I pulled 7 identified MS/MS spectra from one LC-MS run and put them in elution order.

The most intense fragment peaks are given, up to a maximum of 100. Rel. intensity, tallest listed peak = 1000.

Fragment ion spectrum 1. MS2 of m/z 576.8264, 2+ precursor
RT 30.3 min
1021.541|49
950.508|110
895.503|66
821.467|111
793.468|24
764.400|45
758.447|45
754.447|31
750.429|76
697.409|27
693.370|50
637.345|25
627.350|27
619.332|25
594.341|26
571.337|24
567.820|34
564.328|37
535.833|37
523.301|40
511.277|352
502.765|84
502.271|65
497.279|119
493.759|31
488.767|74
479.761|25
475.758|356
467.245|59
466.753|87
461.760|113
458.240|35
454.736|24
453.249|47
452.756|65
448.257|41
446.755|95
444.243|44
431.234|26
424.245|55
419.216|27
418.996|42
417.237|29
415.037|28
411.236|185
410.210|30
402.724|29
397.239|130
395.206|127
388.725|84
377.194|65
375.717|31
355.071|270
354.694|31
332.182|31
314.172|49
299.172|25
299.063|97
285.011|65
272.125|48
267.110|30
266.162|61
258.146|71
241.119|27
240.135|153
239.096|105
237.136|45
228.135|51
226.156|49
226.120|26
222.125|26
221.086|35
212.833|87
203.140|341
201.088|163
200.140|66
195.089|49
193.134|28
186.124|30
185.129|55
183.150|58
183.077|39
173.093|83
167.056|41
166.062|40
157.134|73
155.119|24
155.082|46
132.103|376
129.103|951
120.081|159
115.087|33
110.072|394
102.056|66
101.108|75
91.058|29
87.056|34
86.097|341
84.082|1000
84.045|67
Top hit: KEHKNLAEAL - secure, 99%
Calculated monoisotopic mass: 1151.6299 Da
Protein match: ATP-dependent zinc metalloprotease YME1L1 (YME1L1, Q96TA2)
Residues: 741-750
Observed mass: 1151.638 Da
Assignments: 84.082 (Imm-K-17), 110.072 (Imm-H), 132.103 (y1), 475.758 (b8^2+), 511.277 (b9^2+), 86.097 (Imm-L/I), 203.140 (y2), 411.236 (b7^2+), 201.088 (AE internal), 240.135 (b2-18), 395.206 (b3), 821.467 (b7), 950.508 (b8), 466.753 (b8-18^2+), 502.765 (b9-17^2+), 173.093 (AE-28 internal), 750.429 (b6), 101.108 (a1), 258.146 (b2), 84.045 (Imm-E-18), 895.503 (y8), 102.056 (Imm-E), 200.140 (NL-28 internal), 502.271 (b9-18^2+), 377.194 (b3-18), 266.162 (HK internal), 467.245 (b8-17^2+), 185.129 (y2-18), 228.135 (NL internal), 1021.541 (b9), 314.172 (y3-18), 272.125 (AEA internal), 758.447 (y7), 448.257 (y8^2+), 523.301 (b4), 183.077 (AE-18 internal), 87.056 (Imm-N), 567.820 (precursor-18^2+), 375.717 (b6^2+), 332.182 (y3), 267.110 (EH internal), 402.724 (b7-17^2+), 241.119 (b2-17), 299.172 (NLA internal), 637.345 (b5), 619.332 (b5-18), 793.468 (a7)

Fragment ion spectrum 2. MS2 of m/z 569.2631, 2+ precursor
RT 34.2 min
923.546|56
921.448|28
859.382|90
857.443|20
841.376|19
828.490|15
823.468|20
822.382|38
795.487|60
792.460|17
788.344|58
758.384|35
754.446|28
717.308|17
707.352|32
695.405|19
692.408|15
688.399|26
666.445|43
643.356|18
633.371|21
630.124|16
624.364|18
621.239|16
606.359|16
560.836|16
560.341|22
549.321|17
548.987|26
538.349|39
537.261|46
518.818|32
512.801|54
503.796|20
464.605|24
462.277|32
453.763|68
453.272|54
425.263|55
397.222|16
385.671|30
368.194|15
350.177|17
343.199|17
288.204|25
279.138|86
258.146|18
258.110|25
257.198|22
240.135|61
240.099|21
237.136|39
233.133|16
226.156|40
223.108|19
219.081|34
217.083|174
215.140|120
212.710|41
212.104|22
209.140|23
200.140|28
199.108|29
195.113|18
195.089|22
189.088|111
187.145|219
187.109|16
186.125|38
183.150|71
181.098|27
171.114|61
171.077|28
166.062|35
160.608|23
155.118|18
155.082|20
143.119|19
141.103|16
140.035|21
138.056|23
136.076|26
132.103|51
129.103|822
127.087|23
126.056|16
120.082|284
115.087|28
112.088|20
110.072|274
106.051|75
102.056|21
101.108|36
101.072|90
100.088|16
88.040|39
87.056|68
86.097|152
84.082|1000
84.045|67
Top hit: KEQDDTAAM[+15.9949]L - probable, 90%
Calculated monoisotopic mass: 1136.5020 Da
Protein match: Proline-, glutamic acid- and leucine-rich protein 1 (PELP1, Q8IZL8)
Residues: 1100-1109
Observed mass: 1136.512 Da
Assignments: 84.082 (Imm-K-17), 86.097 (Imm-L/I), 215.140 (y2-64), 101.072 (Imm-Q), 859.382 (b8), 279.138 (y2), 84.045 (Imm-E-18), 240.135 (b2-18), 788.344 (b7), 132.103 (y1), 537.261 (precursor-64^2+), 88.040 (Imm-D), 101.108 (a1), 385.671 (b7-18^2+), 102.056 (Imm-E), 841.376 (b8-18), 258.146 (b2), 717.308 (b6), 350.177 (y3), 368.194 (b3-18)

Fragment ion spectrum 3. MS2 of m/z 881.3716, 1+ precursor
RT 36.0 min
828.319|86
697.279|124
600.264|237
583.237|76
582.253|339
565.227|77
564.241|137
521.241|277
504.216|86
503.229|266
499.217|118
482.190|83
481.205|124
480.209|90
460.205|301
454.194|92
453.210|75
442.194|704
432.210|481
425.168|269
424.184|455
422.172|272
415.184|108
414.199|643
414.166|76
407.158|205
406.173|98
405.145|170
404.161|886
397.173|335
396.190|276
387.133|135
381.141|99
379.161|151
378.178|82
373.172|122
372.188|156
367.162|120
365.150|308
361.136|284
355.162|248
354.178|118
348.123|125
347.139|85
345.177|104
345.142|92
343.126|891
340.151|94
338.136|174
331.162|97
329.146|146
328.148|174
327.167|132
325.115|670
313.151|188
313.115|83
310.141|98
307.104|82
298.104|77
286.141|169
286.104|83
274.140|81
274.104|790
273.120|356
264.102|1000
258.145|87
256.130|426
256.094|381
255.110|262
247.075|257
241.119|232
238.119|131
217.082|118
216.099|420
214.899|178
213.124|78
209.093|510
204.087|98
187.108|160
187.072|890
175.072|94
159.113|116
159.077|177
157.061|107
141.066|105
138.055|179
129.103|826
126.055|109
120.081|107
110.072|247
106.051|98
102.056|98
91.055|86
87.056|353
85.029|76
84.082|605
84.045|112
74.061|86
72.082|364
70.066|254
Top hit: GESSVGTNM - secure, 99%
Calculated monoisotopic mass: 880.3596 Da
Protein match: RRP15-like protein (RRP15, Q9Y3B9)
Residues: 82-90
Observed mass: 880.364 Da
Assignments: 264.102 (y2), 343.126 (b4-18), 187.072 (b2), 404.161 (y4-18), 274.104 (b3), 442.194 (b5-18), 432.210 (a5), 256.130 (SSV-18 internal), 72.082 (Imm-V), 273.120 (GTN internal), 87.056 (Imm-N), 365.150 (y3), 460.205 (b5), 361.136 (b4), 521.241 (y5), 422.172 (y4), 503.229 (y5-18), 255.110 (GTN-18 internal), 600.264 (b7-18), 159.077 (a2), 405.145 (y4-17), 372.188 (VGTN internal), 499.217 (b6-18), 84.045 (Imm-E-18), 345.177 (SVGT internal), 102.056 (Imm-E), 331.162 (SSVG internal), 258.145 (VGT internal), 504.216 (y5-17), 74.061 (Imm-T), 347.139 (y3-18), 274.140 (SSV internal)

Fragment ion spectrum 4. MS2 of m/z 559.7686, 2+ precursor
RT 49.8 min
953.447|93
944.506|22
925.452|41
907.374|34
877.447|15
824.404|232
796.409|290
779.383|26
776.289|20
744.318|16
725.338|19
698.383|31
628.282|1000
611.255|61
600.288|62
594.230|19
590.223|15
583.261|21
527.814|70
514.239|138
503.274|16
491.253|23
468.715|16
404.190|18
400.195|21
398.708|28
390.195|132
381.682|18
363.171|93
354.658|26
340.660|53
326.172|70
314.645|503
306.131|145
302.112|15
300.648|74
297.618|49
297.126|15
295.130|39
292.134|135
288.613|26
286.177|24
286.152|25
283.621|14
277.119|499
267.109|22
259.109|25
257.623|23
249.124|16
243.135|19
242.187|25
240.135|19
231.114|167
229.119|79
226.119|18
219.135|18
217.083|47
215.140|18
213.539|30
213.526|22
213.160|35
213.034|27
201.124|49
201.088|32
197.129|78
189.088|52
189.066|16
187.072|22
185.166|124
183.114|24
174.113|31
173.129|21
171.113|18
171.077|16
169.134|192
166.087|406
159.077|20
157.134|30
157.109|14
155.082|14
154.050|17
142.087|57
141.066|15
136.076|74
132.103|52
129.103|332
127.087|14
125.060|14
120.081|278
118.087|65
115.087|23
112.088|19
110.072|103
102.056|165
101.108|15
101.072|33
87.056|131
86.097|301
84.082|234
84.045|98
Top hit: RENNNPVEF - secure, 99%
Calculated monoisotopic mass: 1117.5152 Da
Protein match: Little elongation complex subunit 1 (ICE1, Q9Y2F5)
Residues: 839-847
Observed mass: 1117.523 Da
Assignments: 628.282 (b5), 314.645 (b5^2+), 277.119 (y2-18), 166.087 (y1), 796.409 (a7), 120.081 (Imm-F), 824.404 (b7), 169.134 (PV-28 internal), 102.056 (Imm-E), 306.131 (b5-17^2+), 514.239 (b4), 87.056 (Imm-N), 84.045 (Imm-E-18), 363.171 (b6^2+), 953.447 (b8), 229.119 (VE internal), 197.129 (PV internal), 326.172 (PVE internal), 600.288 (a5), 611.255 (b5-17), 201.124 (VE-28 internal), 925.452 (a8), 295.130 (y2), 354.658 (b6-17^2+), 286.152 (b2), 257.623 (b4^2+), 491.253 (y4), 400.195 (b3), 725.338 (b6), 112.088 (Imm-R-17), 404.190 (b7-17^2+), 468.715 (b8-17^2+)

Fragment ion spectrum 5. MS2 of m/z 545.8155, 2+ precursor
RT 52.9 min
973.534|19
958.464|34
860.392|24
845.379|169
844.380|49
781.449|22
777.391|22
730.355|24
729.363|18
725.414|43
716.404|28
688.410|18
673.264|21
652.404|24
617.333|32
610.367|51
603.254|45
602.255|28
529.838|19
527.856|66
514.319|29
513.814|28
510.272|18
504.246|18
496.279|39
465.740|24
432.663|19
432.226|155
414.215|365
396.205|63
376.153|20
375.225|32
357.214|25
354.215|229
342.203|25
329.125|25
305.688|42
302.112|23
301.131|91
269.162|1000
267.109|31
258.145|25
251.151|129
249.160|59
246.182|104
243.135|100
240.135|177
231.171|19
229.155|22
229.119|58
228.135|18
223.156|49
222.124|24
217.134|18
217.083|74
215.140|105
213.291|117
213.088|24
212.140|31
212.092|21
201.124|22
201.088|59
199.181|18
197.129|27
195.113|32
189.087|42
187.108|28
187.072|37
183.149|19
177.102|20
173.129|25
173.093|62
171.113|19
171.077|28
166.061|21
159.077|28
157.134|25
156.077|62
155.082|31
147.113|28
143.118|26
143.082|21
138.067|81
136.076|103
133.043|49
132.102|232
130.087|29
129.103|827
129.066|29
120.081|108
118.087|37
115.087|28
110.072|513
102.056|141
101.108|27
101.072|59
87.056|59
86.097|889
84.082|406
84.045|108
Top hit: KM[+15.9949]DLLVEKV - secure, 98%
Calculated monoisotopic mass: 1089.6104 Da
Protein match: Guanine nucleotide-binding protein subunit alpha-12 (GNA12, Q03113)
Residues: 297-305
Observed mass: 1089.616 Da
Assignments: 86.097 (Imm-L/I), 84.082 (Imm-K-17), 414.215 (b7-18^2+), 102.056 (Imm-E), 84.045 (Imm-E-18), 246.182 (y2), 118.087 (y1), 375.225 (y3), 617.333 (b5), 212.140 (b2-64), 514.319 (precursor-64^2+ isotope), 716.404 (b6), 513.814 (precursor-64^2+), 101.108 (a1), 357.214 (y3-18), 652.404 (b6-64), 229.155 (y2-17), 781.449 (b7-64), 973.534 (b8), 504.246 (b4), 688.410 (a6)

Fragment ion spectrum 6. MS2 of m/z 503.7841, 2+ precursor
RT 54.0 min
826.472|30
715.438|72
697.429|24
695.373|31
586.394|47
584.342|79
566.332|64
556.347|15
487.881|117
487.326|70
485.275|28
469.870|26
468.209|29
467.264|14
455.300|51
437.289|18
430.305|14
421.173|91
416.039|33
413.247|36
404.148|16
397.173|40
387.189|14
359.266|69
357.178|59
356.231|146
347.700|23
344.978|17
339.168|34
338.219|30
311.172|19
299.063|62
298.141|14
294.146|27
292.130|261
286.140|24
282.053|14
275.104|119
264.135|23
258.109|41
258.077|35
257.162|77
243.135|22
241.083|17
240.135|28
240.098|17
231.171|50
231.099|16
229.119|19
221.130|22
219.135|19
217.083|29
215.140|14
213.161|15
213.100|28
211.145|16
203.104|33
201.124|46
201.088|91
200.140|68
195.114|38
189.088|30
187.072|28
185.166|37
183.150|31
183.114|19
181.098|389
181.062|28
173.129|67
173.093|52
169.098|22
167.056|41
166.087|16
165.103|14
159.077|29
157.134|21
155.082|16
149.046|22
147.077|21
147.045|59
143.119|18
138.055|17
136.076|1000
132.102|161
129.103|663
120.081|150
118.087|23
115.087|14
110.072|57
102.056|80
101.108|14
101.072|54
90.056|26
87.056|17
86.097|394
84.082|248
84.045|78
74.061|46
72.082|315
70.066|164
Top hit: YQEVGAKVL - secure, 99%
Calculated monoisotopic mass: 1005.5495 Da
Protein match: PWWP domain-containing DNA repair factor 3A (PWWP3A, Q2TAK8)
Residues: 636-644
Observed mass: 1005.554 Da
Assignments: 136.076 (Imm-Y), 86.097 (Imm-L/I), 72.082 (Imm-V), 292.130 (b2), 84.082 (Imm-K-17), 132.102 (y1), 356.231 (VGAK internal), 275.104 (b2-17), 421.173 (b3), 102.056 (Imm-E), 84.045 (Imm-E-18), 257.162 (GAK internal), 715.438 (y7), 487.326 (y5), 359.266 (y3), 357.178 (QEV internal), 101.072 (Imm-Q), 231.171 (y2), 586.394 (y6), 413.247 (y8-18^2+), 339.168 (QEV-18 internal), 826.472 (y8-17), 286.140 (EVG internal), 697.429 (y7-18), 264.135 (a2), 404.148 (b3-17), 213.161 (y2-18), 430.305 (y4), 101.108 (Imm-K)

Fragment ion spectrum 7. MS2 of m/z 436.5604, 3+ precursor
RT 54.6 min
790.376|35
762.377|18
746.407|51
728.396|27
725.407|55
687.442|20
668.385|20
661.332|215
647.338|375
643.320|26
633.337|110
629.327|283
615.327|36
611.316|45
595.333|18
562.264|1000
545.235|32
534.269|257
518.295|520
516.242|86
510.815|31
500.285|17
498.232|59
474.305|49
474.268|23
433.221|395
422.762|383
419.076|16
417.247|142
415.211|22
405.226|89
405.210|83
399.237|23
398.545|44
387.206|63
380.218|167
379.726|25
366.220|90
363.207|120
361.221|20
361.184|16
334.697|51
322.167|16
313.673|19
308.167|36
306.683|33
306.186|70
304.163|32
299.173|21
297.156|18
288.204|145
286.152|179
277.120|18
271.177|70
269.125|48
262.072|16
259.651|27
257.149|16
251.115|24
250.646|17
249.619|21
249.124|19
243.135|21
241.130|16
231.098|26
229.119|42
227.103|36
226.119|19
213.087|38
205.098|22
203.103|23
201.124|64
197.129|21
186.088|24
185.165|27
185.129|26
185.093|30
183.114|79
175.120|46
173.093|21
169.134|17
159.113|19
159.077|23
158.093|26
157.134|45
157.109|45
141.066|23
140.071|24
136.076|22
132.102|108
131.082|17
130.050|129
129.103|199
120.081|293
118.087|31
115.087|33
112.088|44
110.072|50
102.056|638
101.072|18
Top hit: REFEVETERL - secure, 99%
Calculated monoisotopic mass: 1306.6517 Da
Protein match: Colorectal mutant cancer protein (MCC, P23508)
Residues: 394-403
Observed mass: 1306.659 Da
Assignments: 562.264 (b4), 102.056 (Imm-E), 518.295 (y4), 433.221 (b3), 647.338 (y5), 120.081 (Imm-F), 629.327 (y5-18), 534.269 (a4), 661.332 (b5), 286.152 (b2), 288.204 (y2), 417.247 (y3), 633.337 (a5), 132.102 (y1), 405.226 (a3), 516.242 (ETER internal), 271.177 (y2-17), 201.124 (EV-28 internal), 746.407 (y6), 269.125 (b2-17), 112.088 (Imm-R-17), 229.119 (EV internal), 213.087 (ET-18 internal), 790.376 (b6), 545.235 (b4-17), 728.396 (y6-18), 259.651 (y4^2+), 231.098 (ET internal), 643.320 (b5-18), 203.103 (ET-28 internal), 399.237 (y3-18), 415.211 (b3-18), 249.124 (EF-28 internal), 277.120 (EF internal), 762.377 (a6), 250.646 (y4-18^2+), 500.285 (y4-18), 322.167 (b5-18^2+)

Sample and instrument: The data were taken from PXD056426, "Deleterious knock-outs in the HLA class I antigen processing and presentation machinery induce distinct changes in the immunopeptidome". The material is from Homo sapiens. Peptides analyzed as is, no protease digest. Data were collected with HCD fragmentation on Q Exactive HF.